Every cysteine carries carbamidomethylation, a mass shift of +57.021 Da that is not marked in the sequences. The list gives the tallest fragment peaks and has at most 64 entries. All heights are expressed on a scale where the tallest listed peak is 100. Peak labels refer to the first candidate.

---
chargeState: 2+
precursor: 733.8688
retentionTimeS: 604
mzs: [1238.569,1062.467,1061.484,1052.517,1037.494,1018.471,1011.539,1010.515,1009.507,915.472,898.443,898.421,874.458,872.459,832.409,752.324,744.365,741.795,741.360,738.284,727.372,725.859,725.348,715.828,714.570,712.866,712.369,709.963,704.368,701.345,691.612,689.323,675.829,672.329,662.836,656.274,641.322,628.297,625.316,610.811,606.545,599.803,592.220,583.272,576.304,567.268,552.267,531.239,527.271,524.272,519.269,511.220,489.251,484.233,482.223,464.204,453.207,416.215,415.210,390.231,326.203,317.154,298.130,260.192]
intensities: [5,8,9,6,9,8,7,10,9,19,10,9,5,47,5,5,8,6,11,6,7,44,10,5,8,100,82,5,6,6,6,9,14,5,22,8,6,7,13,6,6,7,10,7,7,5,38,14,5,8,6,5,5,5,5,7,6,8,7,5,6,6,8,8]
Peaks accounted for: no assignments
Possible sequences: no reliable match

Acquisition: Washed sperm were sonicated in lysis buffer, and protein was quantified by BCA and digested with trypsin. Peptides were separated on a 25 cm C18 column with a nanoElute UHPLC and analysed label-free on a timsTOF Pro in PASEF mode. Sample details: organism: Macaca fascicularis; material: sperm. The enzyme used for digestion was trypsin. The data come from timsTOF Pro.